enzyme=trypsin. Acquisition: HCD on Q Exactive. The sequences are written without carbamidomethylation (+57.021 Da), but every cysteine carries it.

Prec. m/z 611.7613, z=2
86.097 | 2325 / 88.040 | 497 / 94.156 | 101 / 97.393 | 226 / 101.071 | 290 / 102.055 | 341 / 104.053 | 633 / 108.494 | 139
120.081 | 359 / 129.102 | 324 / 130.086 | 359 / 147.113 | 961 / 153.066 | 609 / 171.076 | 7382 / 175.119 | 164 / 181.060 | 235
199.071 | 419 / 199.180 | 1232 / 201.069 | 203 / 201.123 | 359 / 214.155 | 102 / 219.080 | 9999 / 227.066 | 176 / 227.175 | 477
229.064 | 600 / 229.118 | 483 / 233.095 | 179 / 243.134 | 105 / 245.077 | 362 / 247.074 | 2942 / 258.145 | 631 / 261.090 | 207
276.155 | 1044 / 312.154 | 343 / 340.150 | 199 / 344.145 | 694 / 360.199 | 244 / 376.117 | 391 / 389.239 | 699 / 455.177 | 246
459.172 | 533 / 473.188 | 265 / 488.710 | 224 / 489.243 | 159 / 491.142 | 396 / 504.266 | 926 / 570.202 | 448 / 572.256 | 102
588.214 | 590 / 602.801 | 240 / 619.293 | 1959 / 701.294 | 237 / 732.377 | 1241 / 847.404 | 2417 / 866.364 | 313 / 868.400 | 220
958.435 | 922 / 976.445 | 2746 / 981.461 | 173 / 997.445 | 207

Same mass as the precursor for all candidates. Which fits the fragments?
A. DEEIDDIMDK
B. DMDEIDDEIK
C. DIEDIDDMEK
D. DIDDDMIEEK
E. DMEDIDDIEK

It's E: DMEDIDDIEK. Per candidate, the matched b and y ions number 2 for A, 8 for B, 5 for C, 5 for D and 11 for E.

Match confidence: near certain, 99%
What each peak is: 219.080: a2; 247.074: b2; 976.445: y8; 847.404: y7; 86.097: Imm-L/I; 619.293: y5; 732.377: y6; 276.155: y2; 147.113: y1; 504.266: y4; 958.435: y8-18; 389.239: y3; 344.145: int(DID); 104.053: Imm-M; 258.145: y2-18; 229.064: b2-18; 459.172: int(DIDD); 88.040: a1; 229.118: int(DI); 491.142: b4; 376.117: b3; 245.077: int(ED); 130.086: y1-17; 201.123: int(DI-28); 102.055: Imm-E; 129.102: y1-18; 473.188: int(EDID); 261.090: int(ME); 233.095: int(ME-28); 227.066: int(ED-18); 243.134: int(IE)